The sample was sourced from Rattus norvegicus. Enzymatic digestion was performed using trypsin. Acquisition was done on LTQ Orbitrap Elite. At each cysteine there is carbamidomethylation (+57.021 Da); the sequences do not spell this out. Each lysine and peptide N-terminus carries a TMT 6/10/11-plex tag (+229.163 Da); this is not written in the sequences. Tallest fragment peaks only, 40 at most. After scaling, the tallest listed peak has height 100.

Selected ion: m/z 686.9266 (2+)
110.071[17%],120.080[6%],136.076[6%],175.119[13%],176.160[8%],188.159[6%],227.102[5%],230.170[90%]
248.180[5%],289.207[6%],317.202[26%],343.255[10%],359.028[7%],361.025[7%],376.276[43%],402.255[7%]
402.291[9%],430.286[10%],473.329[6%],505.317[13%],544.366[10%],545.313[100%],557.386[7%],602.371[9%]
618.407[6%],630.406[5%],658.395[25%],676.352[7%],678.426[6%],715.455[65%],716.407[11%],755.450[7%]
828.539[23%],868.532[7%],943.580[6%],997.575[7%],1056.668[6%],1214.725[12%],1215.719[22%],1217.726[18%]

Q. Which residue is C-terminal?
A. K, lysine.

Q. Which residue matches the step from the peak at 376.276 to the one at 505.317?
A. The residue matching the gap of 129.041 is glutamate (E), residue mass 129.043.

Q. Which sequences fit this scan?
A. SIDLPLEK - 0.99

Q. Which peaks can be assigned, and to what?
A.
545.313	b_3
230.170	tag ion
715.455	y_4
376.276	y_1
317.202	b_1
658.395	b_4
828.539	y_5
505.317	y_2
430.286	b_2
402.291	a_2
755.450	b_5
997.575	b_7
868.532	b_6
289.207	a_1
618.407	y_3
630.406	a_4

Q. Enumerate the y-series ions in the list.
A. y1, y2, y3, y4 and y5.

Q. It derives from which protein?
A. Family with sequence similarity 135, member A (Fam135a, A0A8I5ZQV8), residues 733 to 740.

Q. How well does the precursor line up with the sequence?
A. Computed m/z 686.9262, giving +0.5 ppm error.

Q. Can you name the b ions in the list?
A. b1, b2, b3, b4, b5, b6 and b7.